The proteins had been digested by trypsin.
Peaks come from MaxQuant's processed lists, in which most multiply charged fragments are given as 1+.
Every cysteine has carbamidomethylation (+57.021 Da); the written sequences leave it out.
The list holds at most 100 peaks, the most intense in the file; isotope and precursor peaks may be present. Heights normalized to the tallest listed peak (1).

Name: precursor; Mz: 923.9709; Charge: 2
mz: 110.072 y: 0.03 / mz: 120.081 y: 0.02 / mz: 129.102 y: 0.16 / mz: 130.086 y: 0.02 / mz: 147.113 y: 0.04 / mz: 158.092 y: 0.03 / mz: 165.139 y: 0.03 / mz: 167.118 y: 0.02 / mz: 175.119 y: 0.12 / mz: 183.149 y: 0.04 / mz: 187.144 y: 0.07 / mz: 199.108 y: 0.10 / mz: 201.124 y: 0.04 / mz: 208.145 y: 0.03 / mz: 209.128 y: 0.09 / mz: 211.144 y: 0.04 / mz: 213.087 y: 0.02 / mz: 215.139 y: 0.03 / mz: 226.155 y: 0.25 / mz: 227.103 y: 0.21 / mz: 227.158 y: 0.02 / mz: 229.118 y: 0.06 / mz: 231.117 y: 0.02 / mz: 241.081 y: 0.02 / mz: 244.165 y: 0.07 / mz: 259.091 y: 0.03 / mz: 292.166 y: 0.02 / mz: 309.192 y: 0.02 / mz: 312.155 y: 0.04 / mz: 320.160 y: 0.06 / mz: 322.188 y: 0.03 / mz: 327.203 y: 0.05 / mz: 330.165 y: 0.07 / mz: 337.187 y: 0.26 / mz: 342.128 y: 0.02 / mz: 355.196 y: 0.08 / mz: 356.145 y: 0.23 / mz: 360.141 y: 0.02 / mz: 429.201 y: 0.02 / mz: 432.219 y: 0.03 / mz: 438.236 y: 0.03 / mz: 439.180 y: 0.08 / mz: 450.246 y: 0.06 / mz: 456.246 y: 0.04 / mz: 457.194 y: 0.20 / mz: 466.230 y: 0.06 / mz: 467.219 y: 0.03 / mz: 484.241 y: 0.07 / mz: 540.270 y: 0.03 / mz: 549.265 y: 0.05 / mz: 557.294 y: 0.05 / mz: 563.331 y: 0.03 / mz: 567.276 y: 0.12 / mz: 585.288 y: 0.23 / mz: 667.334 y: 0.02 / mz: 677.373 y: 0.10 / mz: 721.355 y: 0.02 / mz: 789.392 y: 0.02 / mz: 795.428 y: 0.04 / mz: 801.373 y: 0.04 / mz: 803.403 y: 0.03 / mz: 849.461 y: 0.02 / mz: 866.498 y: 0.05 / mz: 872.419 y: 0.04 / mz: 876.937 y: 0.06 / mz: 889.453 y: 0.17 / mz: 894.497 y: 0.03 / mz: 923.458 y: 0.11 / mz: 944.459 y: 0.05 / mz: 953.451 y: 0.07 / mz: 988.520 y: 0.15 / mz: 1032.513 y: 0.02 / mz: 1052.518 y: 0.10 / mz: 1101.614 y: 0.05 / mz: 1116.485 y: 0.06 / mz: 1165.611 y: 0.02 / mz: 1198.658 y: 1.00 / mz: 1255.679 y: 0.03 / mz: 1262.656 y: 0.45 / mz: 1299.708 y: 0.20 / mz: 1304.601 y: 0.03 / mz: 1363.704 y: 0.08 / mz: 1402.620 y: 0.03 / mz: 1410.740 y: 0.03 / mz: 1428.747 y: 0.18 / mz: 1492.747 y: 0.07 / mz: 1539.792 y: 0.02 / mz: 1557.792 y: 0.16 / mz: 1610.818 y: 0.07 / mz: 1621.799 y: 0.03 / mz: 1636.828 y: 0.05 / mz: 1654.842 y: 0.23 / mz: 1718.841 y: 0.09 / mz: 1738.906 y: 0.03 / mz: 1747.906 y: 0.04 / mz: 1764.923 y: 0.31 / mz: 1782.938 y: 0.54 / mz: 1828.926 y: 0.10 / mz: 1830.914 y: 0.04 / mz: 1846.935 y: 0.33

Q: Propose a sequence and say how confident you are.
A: KPEETPIVM(ox)ENIQFR, 99%

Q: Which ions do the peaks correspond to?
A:
175.12 → y1 +R
322.19 → y2 +F
450.25 → y3 +Q
563.33 → y4 +I
677.37 → y5 +N
953.45 → y7 +M(ox)E
1052.52 → y8 +V
1165.61 → y9 +I
1262.66 → y10 +P
1363.70 → y11 +T
1492.75 → y12 +E
1621.80 → y13 +E
1718.84 → y14 +P
226.16 → b2 +KP
355.20 → b3 +E
484.24 → b4 +E
585.29 → b5 +T
795.43 → b7 +PI
894.50 → b8 +V
158.09 → y1-NH3
789.39 → y6-NH3
889.45 → y7-CH4SO
988.52 → y8-CH4SO
1198.66 → y10-CH4SO
1299.71 → y11-CH4SO
1428.75 → y12-CH4SO
1557.79 → y13-CH4SO
1654.84 → y14-CH4SO
208.15 → b2-H2O
209.13 → b2-NH3
337.19 → b3-H2O
466.23 → b4-H2O
467.22 → b4-NH3
567.28 → b5-H2O
327.20 → a3
456.25 → a4
557.29 → a5
866.50 → a8
1846.94 → precursor
342.13 → int(EET-H2O)
356.15 → int(PEE)
360.14 → int(EET)
457.19 → int(PEET)
667.33 → int(PEETPI)
120.08 → F immonium
227.16 → b2 isotope

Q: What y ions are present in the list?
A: y1, y2, y3, y4, y5, y7, y8, y9, y10, y11, y12, y13 and y14.

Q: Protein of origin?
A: Fatty acid synthase (SFRICE_016610, A0A2H1WN88, Spodoptera frugiperda), residues 976 to 990; number of other genes with the same peptide: 2.

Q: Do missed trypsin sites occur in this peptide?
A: No missed sites.

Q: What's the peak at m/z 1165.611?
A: Identity of m/z 1165.611: y9 - the last 9 residues (IVMENIQFR), charge 1+.